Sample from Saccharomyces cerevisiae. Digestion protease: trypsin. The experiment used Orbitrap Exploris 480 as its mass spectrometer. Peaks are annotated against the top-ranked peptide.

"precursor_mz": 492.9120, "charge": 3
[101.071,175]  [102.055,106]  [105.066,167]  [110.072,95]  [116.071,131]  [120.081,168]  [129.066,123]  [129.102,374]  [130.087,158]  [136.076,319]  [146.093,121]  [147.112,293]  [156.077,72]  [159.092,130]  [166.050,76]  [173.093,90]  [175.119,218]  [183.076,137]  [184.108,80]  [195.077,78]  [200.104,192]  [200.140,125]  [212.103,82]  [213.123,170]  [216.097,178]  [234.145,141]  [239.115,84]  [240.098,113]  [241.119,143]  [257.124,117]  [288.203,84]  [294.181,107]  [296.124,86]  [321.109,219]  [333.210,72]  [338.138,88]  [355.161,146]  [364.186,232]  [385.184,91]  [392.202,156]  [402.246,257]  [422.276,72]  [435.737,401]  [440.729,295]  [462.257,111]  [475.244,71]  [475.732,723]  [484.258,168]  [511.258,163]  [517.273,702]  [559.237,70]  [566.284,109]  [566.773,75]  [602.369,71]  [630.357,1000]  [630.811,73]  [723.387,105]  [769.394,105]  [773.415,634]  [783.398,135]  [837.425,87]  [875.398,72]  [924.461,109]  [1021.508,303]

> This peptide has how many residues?
12 residues in total.

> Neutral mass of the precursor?
From (m/z − 1.00728) × 3 we get 1475.714 Da.

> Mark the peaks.
* 101.071 = immonium Q
* 120.081 = immonium F
* 129.102 = y1-H2O
* 130.087 = y1-NH3
* 147.112 = y1
* 159.092 = immonium W
* 183.076 = b2-NH3
* 200.104 = b2
* 294.181 = y2
* 422.276 = y3
* 511.258 = y8(2+)
* 566.284 = y9-H2O(2+)
* 566.773 = y9-NH3(2+)
* 630.811 = y10-NH3(2+)
* 723.387 = y5
* 837.425 = y6
* 924.461 = y7
* 1021.508 = y8

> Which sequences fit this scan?
AQQQPSNWDKFK 99%

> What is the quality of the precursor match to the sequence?
That is an error of -1.1 ppm, since the calculated m/z is 492.9125.

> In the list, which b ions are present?
b2.

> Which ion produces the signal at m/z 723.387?
That's y5 at m/z 723.387, in other words the last 5 residues (WDKFK), charge 1+.

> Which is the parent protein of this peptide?
Protein MGR2 (MGR2, Q02889), residues 9 to 20.